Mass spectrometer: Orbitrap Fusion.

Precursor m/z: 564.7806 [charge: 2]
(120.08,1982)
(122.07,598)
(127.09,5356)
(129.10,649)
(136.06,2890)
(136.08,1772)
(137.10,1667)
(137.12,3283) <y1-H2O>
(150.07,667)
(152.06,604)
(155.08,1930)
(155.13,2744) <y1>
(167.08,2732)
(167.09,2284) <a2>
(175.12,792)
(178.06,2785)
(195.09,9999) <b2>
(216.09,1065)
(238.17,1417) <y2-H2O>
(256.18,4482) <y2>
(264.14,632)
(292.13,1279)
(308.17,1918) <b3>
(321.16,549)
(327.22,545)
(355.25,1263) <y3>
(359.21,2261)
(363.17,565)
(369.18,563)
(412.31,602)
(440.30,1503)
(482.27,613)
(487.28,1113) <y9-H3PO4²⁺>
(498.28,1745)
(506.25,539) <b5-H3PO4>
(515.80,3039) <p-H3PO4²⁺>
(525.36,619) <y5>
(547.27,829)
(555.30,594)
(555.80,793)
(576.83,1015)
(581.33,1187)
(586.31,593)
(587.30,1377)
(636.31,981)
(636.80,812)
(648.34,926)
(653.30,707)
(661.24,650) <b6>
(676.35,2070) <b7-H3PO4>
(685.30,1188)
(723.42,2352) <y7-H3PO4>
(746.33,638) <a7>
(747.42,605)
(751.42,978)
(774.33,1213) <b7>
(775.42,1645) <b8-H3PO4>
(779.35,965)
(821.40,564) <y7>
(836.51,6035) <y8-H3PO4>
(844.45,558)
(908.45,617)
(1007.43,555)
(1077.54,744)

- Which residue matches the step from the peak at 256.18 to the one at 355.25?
  The residue mass of valine (V) is 99.07, which matches the gap of 99.07.

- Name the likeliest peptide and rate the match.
  GHLS(ph)EGLVTK(+8), 99%

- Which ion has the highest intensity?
  Peak at m/z 195.09, assigned b2: the first 2 residues (GH), charge 1+.